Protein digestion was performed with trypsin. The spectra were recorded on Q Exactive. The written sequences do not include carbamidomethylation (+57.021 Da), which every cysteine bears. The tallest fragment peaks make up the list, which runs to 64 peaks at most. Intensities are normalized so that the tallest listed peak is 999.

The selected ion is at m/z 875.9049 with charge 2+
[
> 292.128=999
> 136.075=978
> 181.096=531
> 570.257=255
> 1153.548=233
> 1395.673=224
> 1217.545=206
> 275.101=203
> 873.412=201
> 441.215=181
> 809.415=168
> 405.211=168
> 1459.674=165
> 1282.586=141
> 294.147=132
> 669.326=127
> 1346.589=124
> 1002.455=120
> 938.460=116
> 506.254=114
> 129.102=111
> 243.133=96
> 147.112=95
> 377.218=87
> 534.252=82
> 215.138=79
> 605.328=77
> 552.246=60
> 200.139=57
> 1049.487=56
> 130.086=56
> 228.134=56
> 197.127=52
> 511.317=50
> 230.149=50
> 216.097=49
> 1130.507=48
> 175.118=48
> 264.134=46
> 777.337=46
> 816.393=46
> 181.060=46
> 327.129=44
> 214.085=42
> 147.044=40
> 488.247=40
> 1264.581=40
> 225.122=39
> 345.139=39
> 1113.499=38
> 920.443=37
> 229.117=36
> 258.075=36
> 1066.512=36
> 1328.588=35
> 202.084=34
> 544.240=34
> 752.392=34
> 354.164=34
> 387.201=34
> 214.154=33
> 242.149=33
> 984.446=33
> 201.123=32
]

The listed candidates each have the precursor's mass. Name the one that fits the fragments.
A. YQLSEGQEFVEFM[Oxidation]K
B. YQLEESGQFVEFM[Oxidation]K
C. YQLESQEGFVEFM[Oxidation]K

Chosen: C (YQLESQEGFVEFM[Oxidation]K).

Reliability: 0.99
Ion assignments: 129.10 (y1-H2O+), 130.09 (y1-NH3+), 136.08 (imm. Y), 147.11 (y1+), 201.12 (VE-CO internal), 214.15 (QL-CO internal), 215.14 (LE-CO internal), 216.10 (SQ internal), 225.12 (LE-H2O internal), 229.12 (VE internal), 230.15 (y2-CH4SO+), 242.15 (QL internal), 243.13 (LE internal), 264.13 (a2+), 275.10 (b2-NH3+), 292.13 (b2+), 294.15 (y2+), 327.13 (ESQ-H2O internal), 345.14 (ESQ internal), 377.22 (a3+), 387.20 (b3-H2O+), 405.21 (b3+), 441.22 (y3+), 534.25 (b4+), 552.25 (y4-H2O+), 570.26 (y4+), 605.33 (y5-CH4SO+), 669.33 (y5+), 752.39 (y6-CH4SO+), 809.42 (y7-CH4SO+), 816.39 (y6+), 873.41 (y7+), 938.46 (y8-CH4SO+), 984.45 (y8-H2O+), 1002.46 (y8+), 1066.51 (y9-CH4SO+), 1130.51 (y9+), 1153.55 (y10-CH4SO+), 1217.55 (y10+), 1282.59 (y11-CH4SO+), 1328.59 (y11-H2O+), 1346.59 (y11+), 1395.67 (y12-CH4SO+), 1459.67 (y12+)